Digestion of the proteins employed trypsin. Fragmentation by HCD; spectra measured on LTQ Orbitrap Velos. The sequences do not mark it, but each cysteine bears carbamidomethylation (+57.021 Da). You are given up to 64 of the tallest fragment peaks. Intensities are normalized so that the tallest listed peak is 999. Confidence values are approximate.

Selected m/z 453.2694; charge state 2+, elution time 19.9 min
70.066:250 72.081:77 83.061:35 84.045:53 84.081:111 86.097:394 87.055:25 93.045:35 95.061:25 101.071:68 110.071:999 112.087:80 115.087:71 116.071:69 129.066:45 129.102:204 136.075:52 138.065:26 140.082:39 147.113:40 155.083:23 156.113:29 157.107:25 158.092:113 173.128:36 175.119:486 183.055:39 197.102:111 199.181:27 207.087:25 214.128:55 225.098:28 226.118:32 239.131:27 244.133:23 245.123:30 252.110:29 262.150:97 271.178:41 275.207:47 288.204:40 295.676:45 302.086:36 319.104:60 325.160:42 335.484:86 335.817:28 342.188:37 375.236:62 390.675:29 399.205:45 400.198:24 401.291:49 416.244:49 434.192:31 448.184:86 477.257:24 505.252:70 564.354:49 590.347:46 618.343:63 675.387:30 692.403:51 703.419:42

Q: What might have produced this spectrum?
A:
  GRQYLLR, probability 95%

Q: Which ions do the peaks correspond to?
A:
- 84.05: imm. Q-NH3
- 86.10: imm. L/I
- 101.07: imm. Q
- 112.09: imm. R-NH3
- 136.08: imm. Y
- 157.11: y1-H2O
- 158.09: y1-NH3
- 175.12: y1
- 197.10: b2-NH3
- 214.13: b2
- 271.18: y2-NH3
- 288.20: y2
- 325.16: b3-NH3
- 342.19: b3
- 401.29: y3
- 416.24: y6-NH3++
- 477.26: a4
- 505.25: b4
- 564.35: y4
- 618.34: b5
- 675.39: y5-NH3
- 692.40: y5

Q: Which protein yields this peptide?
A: Gamma-crystallin A (Cryga, P04345), residues 141 to 147; it is shared, with other genes numbering 5.

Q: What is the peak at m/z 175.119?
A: At m/z 175.119: y1, corresponding to the last residue (R), charge 1+.